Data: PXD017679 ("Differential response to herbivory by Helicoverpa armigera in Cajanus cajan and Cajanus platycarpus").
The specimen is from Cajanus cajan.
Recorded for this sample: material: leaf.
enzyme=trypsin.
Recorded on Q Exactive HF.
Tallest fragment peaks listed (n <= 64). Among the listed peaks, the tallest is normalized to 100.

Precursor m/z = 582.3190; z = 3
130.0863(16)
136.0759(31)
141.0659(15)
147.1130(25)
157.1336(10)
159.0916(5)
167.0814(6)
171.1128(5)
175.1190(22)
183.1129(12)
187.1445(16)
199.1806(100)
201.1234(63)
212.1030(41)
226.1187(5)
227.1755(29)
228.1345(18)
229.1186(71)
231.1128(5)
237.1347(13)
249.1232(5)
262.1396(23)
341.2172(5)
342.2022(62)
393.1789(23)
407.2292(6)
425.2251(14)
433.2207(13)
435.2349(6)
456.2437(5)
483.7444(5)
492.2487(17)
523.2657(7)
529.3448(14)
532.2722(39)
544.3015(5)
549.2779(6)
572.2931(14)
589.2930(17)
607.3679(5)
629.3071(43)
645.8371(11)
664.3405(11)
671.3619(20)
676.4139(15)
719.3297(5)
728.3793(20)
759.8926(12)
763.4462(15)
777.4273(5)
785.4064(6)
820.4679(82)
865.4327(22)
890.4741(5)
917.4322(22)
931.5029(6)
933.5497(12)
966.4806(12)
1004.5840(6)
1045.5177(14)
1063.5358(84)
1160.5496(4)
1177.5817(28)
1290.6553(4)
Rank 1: ILDLLNPTHVHVMDK - confident
PTMs: none
Elemental formula: C78H129N21O22S
Share of listed intensity explained: 70%
Cleavages seen: 13 of 14
Assigned peaks: 130.0863 y1-NH3 | 147.1130 y1 | 199.1806 a2 | 201.1234 internal-LD-CO | 212.1030 internal-NP | 227.1755 b2 | 228.1345 internal-LN | 229.1186 internal-LD | 237.1347 internal-HV | 262.1396 y2 | 341.2172 internal-LLN | 342.2022 b3 | 393.1789 y3 | 433.2207 y7²⁺ | 435.2349 internal-PTHV | 456.2437 internal-DLLN | 483.7444 y8²⁺ | 492.2487 y4 | 523.2657 y9-H2O²⁺ | 532.2722 y9²⁺ | 572.2931 internal-PTHVH | 589.2930 y10²⁺ | 629.3071 y5 | 645.8371 y11²⁺ | 671.3619 internal-PTHVHV | 728.3793 y6 | 759.8926 y13²⁺ | 865.4327 y7 | 966.4806 y8 | 1045.5177 y9-H2O | 1063.5358 y9 | 1160.5496 y10-NH3 | 1177.5817 y10 | 1290.6553 y11